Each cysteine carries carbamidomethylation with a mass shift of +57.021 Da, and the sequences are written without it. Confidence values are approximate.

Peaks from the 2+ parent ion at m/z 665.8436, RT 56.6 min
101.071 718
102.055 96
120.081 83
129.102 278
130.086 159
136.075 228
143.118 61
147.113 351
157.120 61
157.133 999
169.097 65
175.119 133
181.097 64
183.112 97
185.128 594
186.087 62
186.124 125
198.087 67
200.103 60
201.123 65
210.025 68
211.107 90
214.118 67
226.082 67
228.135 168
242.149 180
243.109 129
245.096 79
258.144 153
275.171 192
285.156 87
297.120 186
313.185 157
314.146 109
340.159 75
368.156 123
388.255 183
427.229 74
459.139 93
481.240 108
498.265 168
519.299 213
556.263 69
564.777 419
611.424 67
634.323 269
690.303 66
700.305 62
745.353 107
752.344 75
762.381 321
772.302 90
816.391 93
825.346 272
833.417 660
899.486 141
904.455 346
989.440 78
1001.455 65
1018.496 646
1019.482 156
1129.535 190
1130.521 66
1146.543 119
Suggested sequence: ALQNAAQDMLQK (0.99)
Modified residues: none
Chemical formula: C55H95N17O19S
Theoretical neutral mass: 1329.6711 Da
Matched intensity: 69%
From protein: Thiaminase-2/PQQC domain-containing protein (AXG93_4875s1490, A0A176WMY6)
Protein's organism: Marchantia polymorpha
Precursor neutral mass: 1329.673 Da
Residues whose order the peaks leave open: A1-L2
Ions assigned:
- a2, 157.13
- immonium Q, 101.07
- y7, 833.42
- y9, 1018.50
- b2, 185.13
- y10-H2O++, 564.78
- y1, 147.11
- y8, 904.46
- y6, 762.38
- y1-H2O, 129.10
- y5, 634.32
- y4, 519.30
- y2, 275.17
- y10-NH3, 1129.54
- y3, 388.26
- LQ internal, 242.15
- b5, 498.27
- y1-NH3, 130.09
- b3, 313.19
- y2-NH3, 258.14
- QN internal, 243.11
- QNA internal, 314.15
- b5-NH3, 481.24
- y6-NH3, 745.35
- y7-NH3, 816.39
- b4, 427.23
- NA internal, 186.09
- AQ internal, 200.10

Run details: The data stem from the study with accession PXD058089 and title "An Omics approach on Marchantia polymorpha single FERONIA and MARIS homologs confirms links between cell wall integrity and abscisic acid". Organism of origin: Marchantia polymorpha. Conditions of this sample: run type: fraction series; material: thallus with rhizoids; pooled conditions: Tak-1, Tak-2, Mpfer-1, Mpmri-1; extract: strong cation exchange fractionation; fraction: SCX fraction 5. The digesting enzyme was trypsin. Acquisition details: instrument Q Exactive Plus, fragmentation HCD.